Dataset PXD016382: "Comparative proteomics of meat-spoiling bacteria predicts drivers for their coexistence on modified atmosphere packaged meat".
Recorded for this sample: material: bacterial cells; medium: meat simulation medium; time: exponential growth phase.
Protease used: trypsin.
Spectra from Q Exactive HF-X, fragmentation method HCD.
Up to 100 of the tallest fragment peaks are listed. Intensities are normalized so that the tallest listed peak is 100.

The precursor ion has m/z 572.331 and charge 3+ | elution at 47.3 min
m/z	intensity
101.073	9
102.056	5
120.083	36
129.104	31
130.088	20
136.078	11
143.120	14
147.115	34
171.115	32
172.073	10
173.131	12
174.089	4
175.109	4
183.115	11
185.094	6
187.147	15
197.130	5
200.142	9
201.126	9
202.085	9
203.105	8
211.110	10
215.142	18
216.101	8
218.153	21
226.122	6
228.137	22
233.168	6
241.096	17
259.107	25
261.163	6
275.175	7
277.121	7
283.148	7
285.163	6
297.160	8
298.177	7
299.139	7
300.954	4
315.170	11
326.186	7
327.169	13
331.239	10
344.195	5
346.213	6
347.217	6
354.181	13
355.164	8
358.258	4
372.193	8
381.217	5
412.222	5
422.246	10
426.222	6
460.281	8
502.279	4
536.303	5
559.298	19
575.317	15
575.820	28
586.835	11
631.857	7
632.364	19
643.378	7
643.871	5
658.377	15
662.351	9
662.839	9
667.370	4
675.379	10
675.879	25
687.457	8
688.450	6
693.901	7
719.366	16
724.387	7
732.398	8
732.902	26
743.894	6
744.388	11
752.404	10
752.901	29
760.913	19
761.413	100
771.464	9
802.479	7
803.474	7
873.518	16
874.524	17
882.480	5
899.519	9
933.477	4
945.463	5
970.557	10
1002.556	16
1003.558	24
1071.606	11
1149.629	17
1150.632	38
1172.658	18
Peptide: INTTITTAQLVHFQK
Confidence: 99%
Modified residues: none | Elemental formula: C77H127N21O23 | Calculated mass: 1713.9414 Da | Explained intensity: 25% | Bond coverage: 13 of 14 | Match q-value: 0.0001 | Observed mass: 1713.971 Da
Matched peaks: 101.073 [immonium Q] | 120.083 [immonium F] | 129.104 [y1-H2O] | 130.088 [y1-NH3] | 147.115 [y1] | 200.142 [a2] | 211.110 [b2-NH3] | 228.137 [b2] | 275.175 [y2] | 412.222 [b4-H2O] | 422.246 [y3] | 536.303 [y9^2] | 559.298 [y4] | 586.835 [y10^2] | 643.378 [y11^2] | 658.377 [y5] | 693.901 [y12^2] | 771.464 [y6] | 899.519 [y7] | 970.557 [y8] | 1071.606 [y9] | 1172.658 [y10]